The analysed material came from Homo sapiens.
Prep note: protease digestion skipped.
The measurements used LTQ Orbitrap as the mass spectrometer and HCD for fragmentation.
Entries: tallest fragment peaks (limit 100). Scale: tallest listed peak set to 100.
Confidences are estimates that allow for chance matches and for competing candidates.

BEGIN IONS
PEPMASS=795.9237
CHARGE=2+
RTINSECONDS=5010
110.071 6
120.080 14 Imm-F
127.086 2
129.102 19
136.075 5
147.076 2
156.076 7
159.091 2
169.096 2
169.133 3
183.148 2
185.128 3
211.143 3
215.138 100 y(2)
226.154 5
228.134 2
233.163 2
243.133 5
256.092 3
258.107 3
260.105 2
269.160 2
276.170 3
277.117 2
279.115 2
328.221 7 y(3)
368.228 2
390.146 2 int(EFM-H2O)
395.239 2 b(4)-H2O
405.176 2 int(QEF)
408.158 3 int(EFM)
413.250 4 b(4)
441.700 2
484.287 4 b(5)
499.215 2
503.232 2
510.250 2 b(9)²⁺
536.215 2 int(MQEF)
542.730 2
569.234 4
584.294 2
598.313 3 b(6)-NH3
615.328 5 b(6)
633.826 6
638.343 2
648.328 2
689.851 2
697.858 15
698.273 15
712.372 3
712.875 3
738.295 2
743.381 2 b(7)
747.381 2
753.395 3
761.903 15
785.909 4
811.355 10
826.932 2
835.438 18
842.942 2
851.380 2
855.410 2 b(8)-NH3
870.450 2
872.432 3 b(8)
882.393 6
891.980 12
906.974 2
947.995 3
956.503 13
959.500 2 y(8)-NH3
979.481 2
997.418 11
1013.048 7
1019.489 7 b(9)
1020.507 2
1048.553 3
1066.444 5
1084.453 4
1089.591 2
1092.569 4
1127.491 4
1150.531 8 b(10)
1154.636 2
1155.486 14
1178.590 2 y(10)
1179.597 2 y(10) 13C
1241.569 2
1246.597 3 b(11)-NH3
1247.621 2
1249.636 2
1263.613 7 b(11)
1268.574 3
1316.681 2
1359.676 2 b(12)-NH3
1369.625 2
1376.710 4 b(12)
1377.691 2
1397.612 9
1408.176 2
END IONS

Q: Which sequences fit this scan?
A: GNKLAMQEFMILPV
How sure: very high